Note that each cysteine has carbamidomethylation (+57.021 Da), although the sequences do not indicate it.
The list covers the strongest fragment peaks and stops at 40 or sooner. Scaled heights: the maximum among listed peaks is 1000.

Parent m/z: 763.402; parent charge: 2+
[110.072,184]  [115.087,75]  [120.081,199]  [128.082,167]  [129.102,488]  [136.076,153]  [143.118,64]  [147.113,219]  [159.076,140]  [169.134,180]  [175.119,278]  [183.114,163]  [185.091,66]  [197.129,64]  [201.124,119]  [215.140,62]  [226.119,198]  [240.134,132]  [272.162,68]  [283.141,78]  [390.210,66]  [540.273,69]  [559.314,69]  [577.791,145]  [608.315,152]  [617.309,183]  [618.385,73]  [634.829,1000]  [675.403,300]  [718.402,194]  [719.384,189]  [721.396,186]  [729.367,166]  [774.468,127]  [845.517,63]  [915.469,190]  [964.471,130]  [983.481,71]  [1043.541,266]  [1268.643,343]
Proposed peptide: [Carbamyl]-TLPQGAGHLAFSQR
Conf.: 0.90
Modifications: carbamylation on the N-terminus
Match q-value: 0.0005
Measured neutral mass: 1524.789 Da
Annotated peaks: 110.072 (immonium H) | 120.081 (immonium F) | 175.119 (y1) | 226.119 (internal PQ) | 240.134 (b2-H2O) | 283.141 (internal PQG) | 390.210 (y3) | 540.273 (b5) | 577.791 (y11-NH3++) | 608.315 (y5) | 634.829 (y12++) | 721.396 (y6) | 915.469 (y8) | 1043.541 (y10) | 1268.643 (y12)

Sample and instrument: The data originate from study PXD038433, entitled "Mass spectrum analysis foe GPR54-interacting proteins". Origin (species): Mus musculus. Anti-Gpr54 co-IP from RAW264.7 whole-cell lysates; on-bead urea/DTT/iodoacetamide, trypsin digestion; nanoLC C18 (15 cm MagicC18) 100 min acetonitrile gradient; Q Exactive data-dependent top-10 MS/MS; Proteome Discoverer label-free search. Experimental condition: strain: RAW264.7; material: macrophage cell line whole-cell lysate; time: 20 minutes; extract: anti-Gpr54 immunoprecipitation, on-bead tryptic digest. The proteins underwent trypsin digestion. Instrument: Q Exactive (fragmentation by HCD).